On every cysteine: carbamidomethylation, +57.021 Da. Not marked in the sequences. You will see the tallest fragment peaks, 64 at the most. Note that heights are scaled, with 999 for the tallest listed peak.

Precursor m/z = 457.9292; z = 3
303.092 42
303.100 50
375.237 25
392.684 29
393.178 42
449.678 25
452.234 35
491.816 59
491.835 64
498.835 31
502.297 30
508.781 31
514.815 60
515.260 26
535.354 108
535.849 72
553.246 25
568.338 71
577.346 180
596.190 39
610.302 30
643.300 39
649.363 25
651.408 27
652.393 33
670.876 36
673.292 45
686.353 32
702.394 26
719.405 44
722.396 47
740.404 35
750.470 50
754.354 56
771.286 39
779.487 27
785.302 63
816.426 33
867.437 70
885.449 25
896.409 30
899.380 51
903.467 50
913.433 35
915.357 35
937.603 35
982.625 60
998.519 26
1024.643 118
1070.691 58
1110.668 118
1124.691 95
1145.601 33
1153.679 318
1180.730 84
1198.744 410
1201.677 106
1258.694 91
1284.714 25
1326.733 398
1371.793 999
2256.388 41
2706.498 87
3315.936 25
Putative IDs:
* ILELYHTQLNK, 90%
Modified residues: none; Formula: C63H102N16O18; Theoretical neutral mass: 1370.7558 Da; Observed mass: 1370.766 Da; Residues the ladder does not order: H6-T7, L9-K11
Fragment matches:
303.092 42 unassigned
303.100 50 unassigned
375.237 25 unassigned
392.684 29 unassigned
393.178 42 unassigned
449.678 25 unassigned
452.234 35 y7^2
491.816 59 unassigned
491.835 64 unassigned
498.835 31 unassigned
502.297 30 y4
508.781 31 y8^2
514.815 60 unassigned
515.260 26 unassigned
535.354 108 unassigned
535.849 72 unassigned
553.246 25 unassigned
568.338 71 unassigned
577.346 180 unassigned
596.190 39 unassigned
610.302 30 unassigned
643.300 39 unassigned
649.363 25 unassigned
651.408 27 unassigned
652.393 33 unassigned
670.876 36 unassigned
673.292 45 unassigned
686.353 32 unassigned
702.394 26 unassigned
719.405 44 unassigned
722.396 47 y6-H2O
740.404 35 y6
750.470 50 unassigned
754.354 56 unassigned
771.286 39 unassigned
779.487 27 unassigned
785.302 63 unassigned
816.426 33 unassigned
867.437 70 unassigned
885.449 25 y7-H2O
896.409 30 unassigned
899.380 51 unassigned
903.467 50 y7
913.433 35 unassigned
915.357 35 unassigned
937.603 35 unassigned
982.625 60 unassigned
998.519 26 b8
1024.643 118 unassigned
1070.691 58 unassigned
1110.668 118 unassigned
1124.691 95 unassigned
1145.601 33 y9
1153.679 318 unassigned
1180.730 84 unassigned
1198.744 410 unassigned
1201.677 106 unassigned
1258.694 91 y10
1284.714 25 unassigned
1326.733 398 unassigned
1371.793 999 unassigned
2256.388 41 unassigned
2706.498 87 unassigned
3315.936 25 unassigned

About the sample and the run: The origin of the sample is Adineta vaga. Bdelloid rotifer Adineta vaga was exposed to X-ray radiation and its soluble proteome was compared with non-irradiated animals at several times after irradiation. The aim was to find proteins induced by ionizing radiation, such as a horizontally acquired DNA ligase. Sample conditions: material: whole animal soluble protein extract. The protein sample was treated with trypsin for digestion. Acquisition instrument: timsTOF Pro.